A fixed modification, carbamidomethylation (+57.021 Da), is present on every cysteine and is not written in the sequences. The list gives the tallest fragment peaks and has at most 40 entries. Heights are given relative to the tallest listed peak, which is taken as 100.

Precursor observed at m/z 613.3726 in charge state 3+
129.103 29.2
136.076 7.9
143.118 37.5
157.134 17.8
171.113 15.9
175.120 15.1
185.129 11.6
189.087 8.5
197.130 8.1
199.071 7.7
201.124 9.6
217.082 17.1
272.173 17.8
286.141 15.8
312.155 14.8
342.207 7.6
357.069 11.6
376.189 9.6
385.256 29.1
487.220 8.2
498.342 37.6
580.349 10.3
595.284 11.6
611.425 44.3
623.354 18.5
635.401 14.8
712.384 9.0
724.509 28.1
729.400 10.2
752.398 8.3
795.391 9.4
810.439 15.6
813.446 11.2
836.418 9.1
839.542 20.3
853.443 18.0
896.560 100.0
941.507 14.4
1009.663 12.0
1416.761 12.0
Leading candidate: IGLHTVQDLLLHLPLR [90%]
Elemental formula: C85H144N24O21; Error: +1.2 ppm; Share of listed intensity explained: 22%; Bond coverage: 5 of 15
Identified fragments: a(2) at 143.118, b(2) at 171.113, y(1) at 175.120, int. DLL at 342.207, y(3) at 385.256, y(4) at 498.342, y(5) at 635.401

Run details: Species: Enterobacter cloacae. The sample: strain: ATCC 23355; material: cell lysate; extract: streptavidin enrichment of click-labelled proteins. The proteins underwent trypsin digestion. The instrument in this experiment was Q Exactive Plus. Where isotope peaks gave a fragment's charge, it was converted to its singly charged m/z.